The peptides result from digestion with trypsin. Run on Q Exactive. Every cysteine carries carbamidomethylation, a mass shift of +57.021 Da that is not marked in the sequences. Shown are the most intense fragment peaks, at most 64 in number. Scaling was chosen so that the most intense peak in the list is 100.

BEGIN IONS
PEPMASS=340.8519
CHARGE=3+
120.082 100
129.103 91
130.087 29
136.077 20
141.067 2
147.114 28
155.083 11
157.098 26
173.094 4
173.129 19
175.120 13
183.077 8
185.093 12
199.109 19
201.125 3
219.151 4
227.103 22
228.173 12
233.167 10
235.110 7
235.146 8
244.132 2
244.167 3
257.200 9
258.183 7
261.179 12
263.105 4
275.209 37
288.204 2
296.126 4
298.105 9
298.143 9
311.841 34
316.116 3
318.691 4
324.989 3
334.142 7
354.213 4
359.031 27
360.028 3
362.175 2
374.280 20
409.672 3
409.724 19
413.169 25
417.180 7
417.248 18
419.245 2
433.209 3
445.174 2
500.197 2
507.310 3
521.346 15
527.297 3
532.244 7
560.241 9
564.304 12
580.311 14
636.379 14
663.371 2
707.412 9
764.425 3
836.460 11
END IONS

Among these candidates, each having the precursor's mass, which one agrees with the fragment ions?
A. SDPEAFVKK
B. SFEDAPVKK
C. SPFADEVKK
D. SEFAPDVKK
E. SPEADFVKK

E, which is SPEADFVKK. A count of matched b and y ions gives 6 for A, 4 for B, 5 for C, 4 for D and 12 for E.

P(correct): 99%
Fragment matches: {"imm(F)": 120.082, "y1-H2O": 129.103, "y1-NH3": 130.087, "y1": 147.114, "a2": 157.098, "b2": 185.093, "internal PE-CO": 199.109, "internal PE": 227.103, "internal VK": 228.173, "internal DF-CO": 235.110, "y2-H2O": 257.200, "y2-NH3": 258.183, "y4++": 261.179, "internal DF": 263.105, "y2": 275.209, "b3-H2O": 296.126, "internal EAD-H2O": 298.105, "internal PEA": 298.143, "y8+++": 311.841, "internal EAD": 316.116, "y5++": 318.691, "internal ADF": 334.142, "y6++": 354.213, "internal DFV": 362.175, "y3": 374.280, "y7-H2O++": 409.724, "internal PEAD": 413.169, "internal ADFV": 433.209, "b5": 500.197, "y4": 521.346, "internal PEADF": 560.241, "y5": 636.379, "y6": 707.412, "y7": 836.460}